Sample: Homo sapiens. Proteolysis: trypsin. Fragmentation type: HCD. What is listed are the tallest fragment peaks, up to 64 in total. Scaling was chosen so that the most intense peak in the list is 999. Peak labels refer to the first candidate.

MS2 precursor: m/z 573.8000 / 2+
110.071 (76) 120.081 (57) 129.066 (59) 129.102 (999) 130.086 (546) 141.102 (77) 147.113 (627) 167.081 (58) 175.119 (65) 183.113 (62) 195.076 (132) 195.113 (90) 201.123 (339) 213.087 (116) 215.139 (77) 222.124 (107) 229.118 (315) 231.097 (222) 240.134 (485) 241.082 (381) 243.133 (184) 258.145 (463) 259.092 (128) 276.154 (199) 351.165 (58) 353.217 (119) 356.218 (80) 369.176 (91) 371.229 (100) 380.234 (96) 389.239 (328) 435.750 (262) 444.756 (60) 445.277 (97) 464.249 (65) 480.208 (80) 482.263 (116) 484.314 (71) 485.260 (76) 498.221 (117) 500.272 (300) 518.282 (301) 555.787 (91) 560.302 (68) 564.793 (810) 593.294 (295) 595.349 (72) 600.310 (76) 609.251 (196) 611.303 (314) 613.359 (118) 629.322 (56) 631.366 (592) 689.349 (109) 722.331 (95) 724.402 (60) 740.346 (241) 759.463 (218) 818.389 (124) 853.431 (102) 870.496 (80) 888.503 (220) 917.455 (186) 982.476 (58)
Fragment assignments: 147.11 -> y1+ +K, 276.15 -> y2+ +Q(+0.98), 389.24 -> y3+ +L, 518.28 -> y4+ +E, 631.37 -> y5+ +L, 759.46 -> y6+ +K, 380.23 -> y6++, 888.50 -> y7+ +E, 444.76 -> y7++, 259.09 -> b2+ +EE, 129.10 -> y1-H2O+, 130.09 -> y1-NH3+, 258.15 -> y2-H2O+, 500.27 -> y4-H2O+, 613.36 -> y5-H2O+, 371.23 -> y6-H2O++, 870.50 -> y7-H2O+, 435.75 -> y7-H2O++, 241.08 -> b2-H2O+, 498.22 -> b4-H2O+, 611.30 -> b5-H2O+, 740.35 -> b6-H2O+, 853.43 -> b7-H2O+, 982.48 -> b8-H2O+, 231.10 -> a2+, 564.79 -> precursor-H2O++, 215.14 -> internal LE-CO, 243.13 -> internal LE, 356.22 -> internal LEL, 484.31 -> internal KLEL, 485.26 -> internal LELQ(+0.98)
Best match: EEEKLELQ(+0.98)K
Match probability: 99%
Chemical formula: C49H83N11O20
Calculated monoisotopic mass: 1145.5816 Da
Species: Homo sapiens
Neutral mass: 1145.585 Da
Residues whose order the peaks leave open: none